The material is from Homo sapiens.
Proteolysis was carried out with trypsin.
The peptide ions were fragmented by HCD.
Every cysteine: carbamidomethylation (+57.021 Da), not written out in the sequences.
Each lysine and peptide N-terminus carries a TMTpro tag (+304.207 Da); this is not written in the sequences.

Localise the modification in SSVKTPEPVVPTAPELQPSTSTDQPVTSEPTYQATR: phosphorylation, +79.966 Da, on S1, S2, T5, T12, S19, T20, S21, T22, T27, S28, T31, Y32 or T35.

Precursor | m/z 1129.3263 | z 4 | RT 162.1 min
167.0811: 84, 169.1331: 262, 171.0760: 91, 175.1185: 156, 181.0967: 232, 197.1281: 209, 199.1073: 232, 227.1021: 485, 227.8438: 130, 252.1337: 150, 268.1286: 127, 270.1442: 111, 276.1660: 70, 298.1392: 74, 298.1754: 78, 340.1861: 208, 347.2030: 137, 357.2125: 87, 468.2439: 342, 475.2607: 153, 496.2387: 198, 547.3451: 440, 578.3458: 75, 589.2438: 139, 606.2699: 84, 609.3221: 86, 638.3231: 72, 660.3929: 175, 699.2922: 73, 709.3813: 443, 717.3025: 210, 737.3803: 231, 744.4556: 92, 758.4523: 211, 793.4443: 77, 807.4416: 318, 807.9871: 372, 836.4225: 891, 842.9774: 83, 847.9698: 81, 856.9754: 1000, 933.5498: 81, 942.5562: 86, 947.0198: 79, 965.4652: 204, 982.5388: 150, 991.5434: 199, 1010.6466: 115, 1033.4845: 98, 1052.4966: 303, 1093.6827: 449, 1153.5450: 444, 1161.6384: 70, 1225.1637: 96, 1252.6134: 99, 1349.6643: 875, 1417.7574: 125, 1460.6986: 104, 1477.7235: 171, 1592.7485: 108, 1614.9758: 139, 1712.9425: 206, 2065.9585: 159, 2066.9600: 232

Site = T5; peptide = SSVKT(ph)PEPVVPTAPELQPSTSTDQPVTSEPTYQATR. The ion evidence from b3+ at 578.3458 and b4+ at 1010.6466 matches a modified T5 and not a modification on S2. A fit to b3+ at 578.3458 and b4+ at 1010.6466 is obtained with T5 and not with S1. When tested against b7++ at 709.3813, b9++ at 807.4416 and b10++ at 856.9754, the placement at T5 holds and the placement at T12 does not.

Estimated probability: 99%
Ions assigned: 169.13 is PV-CO internal | 175.12 is y1+ | 181.10 is PT-H2O internal | 197.13 is PV internal | 199.11 is PT internal | 227.10 is PE internal | 252.13 is PTA-H2O internal | 270.14 is PTA internal | 276.17 is y2+ | 298.14 is APE internal | 298.18 is VPT internal | 340.19 is PEL internal | 347.20 is y3+ | 468.24 is PELQ internal | 475.26 is y4+ | 496.24 is PTAPE internal | 547.35 is b5-H3PO4++ | 578.35 is b3+ | 589.24 is PSTSTD internal | 609.32 is PTAPEL internal | 638.32 is y5+ | 660.39 is b7-H3PO4++ | 709.38 is b7++ | 758.45 is b9-H3PO4++ | 807.44 is b9++ | 807.99 is b10-H3PO4++ | 836.42 is y7+ | 847.97 is b10-H2O++ | 856.98 is b10++ | 942.56 is b13-H3PO4++ | 947.02 is b12-H2O++ | 965.47 is y8+ | 982.54 is b13-H2O++ | 991.54 is b13++ | 1010.65 is b4+ | 1033.48 is y19++ | 1052.50 is y9+ | 1093.68 is b5-H3PO4+ | 1153.55 is y10+ | 1225.16 is b17++ | 1252.61 is y11+ | 1349.66 is y12+ | 1417.76 is b7+ | 1460.70 is y13-NH3+ | 1477.72 is y13+ | 1592.75 is y14+ | 1614.98 is b10-H3PO4+ | 1712.94 is b10+ | 2065.96 is y19+ | 2066.96 is y19+ isotope